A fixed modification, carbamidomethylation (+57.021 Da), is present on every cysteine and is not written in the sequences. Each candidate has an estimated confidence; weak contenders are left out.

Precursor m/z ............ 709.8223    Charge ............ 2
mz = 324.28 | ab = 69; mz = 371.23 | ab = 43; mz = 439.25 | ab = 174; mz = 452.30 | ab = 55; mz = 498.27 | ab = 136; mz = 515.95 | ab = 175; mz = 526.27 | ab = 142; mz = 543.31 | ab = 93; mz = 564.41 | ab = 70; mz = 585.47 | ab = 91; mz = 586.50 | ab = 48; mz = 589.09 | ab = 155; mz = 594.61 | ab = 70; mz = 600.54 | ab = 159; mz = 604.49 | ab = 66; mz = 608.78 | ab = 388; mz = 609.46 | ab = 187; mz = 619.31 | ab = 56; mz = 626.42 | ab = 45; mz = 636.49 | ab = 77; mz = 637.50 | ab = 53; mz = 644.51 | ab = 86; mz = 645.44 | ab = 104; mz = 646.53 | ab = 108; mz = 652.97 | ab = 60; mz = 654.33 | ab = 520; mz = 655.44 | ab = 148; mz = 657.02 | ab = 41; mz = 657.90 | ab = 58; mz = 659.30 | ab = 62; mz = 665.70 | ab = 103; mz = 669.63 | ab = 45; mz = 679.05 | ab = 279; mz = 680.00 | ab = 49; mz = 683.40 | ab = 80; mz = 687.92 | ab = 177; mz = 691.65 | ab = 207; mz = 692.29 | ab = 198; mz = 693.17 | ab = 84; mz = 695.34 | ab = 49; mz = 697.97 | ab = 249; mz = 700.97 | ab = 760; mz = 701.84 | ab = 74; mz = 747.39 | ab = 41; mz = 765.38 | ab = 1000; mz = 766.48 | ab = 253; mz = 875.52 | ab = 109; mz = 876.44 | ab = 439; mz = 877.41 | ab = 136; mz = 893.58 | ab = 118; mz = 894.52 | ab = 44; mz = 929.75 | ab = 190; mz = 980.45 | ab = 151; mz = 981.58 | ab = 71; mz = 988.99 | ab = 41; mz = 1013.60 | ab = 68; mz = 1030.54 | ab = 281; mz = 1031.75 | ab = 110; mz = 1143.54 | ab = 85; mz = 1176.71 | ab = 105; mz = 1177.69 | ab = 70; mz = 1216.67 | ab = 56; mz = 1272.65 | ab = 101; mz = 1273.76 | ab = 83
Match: TTWHQPNDYEK 99%
Modifications: none; Chemical formula: C63H87N17O21; Theoretical neutral mass: 1417.6262 Da; Matched intensity: 56%; Bond coverage: 8 of 10; From protein: Thiol-disulphide oxidoreductase, DCC family protein (NWMN_2044, A0A0H3K9P4); Position in protein: 113-123
Fragment ions:
  371.23 b3-H2O
  439.25 y3
  498.27 a4
  515.95 y8^2
  526.27 b4
  608.78 y9^2
  626.42 a5
  654.33 b5
  655.44 b5 M+1
  659.30 y10^2
  700.97 p-H2O^2
  747.39 y6-H2O
  765.38 y6
  766.48 y6 M+1
  876.44 y7-NH3
  877.41 y7-NH3 M+1
  980.45 b8
  981.58 b8 M+1
  1030.54 y8
  1143.54 b9
  1216.67 y9
  1272.65 b10
  1273.76 b10 M+1

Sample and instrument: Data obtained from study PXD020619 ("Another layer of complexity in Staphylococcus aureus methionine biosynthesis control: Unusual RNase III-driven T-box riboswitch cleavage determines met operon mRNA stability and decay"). Sampled organism(s): Staphylococcus aureus subsp. aureus str. Newman. Recorded for this sample: strain: Newman; material: cells; medium: chemically defined medium without methionine; treatment: methionine addition after methionine deprivation; dose: 10 mM methionine; time: 240 min after methionine addition; method: Orbitrap Elite, label-free. The protease used was trypsin. Peptides were fragmented with CID. Fragment tolerance: 0.5 m/z.